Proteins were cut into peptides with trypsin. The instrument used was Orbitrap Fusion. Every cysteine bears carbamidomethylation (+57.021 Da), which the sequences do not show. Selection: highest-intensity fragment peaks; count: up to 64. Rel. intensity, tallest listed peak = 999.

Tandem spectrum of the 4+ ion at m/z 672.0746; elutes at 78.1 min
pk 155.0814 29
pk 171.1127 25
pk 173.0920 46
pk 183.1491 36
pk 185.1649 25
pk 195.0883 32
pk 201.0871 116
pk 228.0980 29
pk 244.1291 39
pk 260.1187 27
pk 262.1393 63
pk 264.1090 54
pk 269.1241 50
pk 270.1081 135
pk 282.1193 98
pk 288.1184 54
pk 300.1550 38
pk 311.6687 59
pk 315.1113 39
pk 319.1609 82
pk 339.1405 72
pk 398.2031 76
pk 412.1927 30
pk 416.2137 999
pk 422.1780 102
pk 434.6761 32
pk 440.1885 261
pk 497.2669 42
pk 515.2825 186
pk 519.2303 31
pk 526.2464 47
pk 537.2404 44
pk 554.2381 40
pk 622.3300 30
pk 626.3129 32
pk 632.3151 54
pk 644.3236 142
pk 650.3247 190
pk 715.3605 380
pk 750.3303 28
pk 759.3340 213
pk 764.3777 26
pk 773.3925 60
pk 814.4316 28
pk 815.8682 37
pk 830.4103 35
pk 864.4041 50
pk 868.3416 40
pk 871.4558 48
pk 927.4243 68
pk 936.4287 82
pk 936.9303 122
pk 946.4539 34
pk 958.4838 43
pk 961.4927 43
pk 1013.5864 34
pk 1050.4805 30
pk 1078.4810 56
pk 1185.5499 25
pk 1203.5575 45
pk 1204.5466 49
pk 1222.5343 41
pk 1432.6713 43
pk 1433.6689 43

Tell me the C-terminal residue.
That is lysine (K).

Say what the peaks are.
mz,ion
155.0814,internal GP
171.1127,internal VA
173.0920,internal AE-CO
195.0883,internal GH
201.0871,internal AE
244.1291,y2-H2O
260.1187,b6-H2O²⁺
262.1393,y2
264.1090,b3-H2O
269.1241,b6²⁺
270.1081,internal PGD
282.1193,b3
300.1550,internal VAE
315.1113,internal PCG
319.1609,y3
339.1405,b4
398.2031,y4-H2O
412.1927,a5
416.2137,y4
422.1780,b5-H2O
440.1885,b5
497.2669,y5-H2O
515.2825,y5
519.2303,b6-H2O
537.2404,b6
554.2381,internal PMTSH
622.3300,a7
626.3129,y6-H2O
632.3151,b7-H2O
644.3236,y6
650.3247,b7
715.3605,y7
750.3303,b15-H2O²⁺
759.3340,b15²⁺
814.4316,y8
864.4041,b17²⁺
871.4558,y9
927.4243,b19-H2O²⁺
936.4287,b19²⁺
936.9303,b19²⁺ isotope
958.4838,y10
1185.5499,b12-H2O
1203.5575,b12

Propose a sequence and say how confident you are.
SGHGTPIPMTSHPCGPLSGVAEVPGDK (confidence 99%)

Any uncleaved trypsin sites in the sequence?
No, none.

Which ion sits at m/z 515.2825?
For m/z 515.2825, the assignment is y5: the last 5 residues (VPGDK), charge 1+.

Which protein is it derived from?
3-phosphoshikimate 1-carboxyvinyltransferase (aroA, Q5LLK7, Ruegeria pomeroyi), residues 2 to 28.

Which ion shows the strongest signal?
The ion y4 accounts for m/z 416.2137: the last 4 residues (PGDK), charge 1+.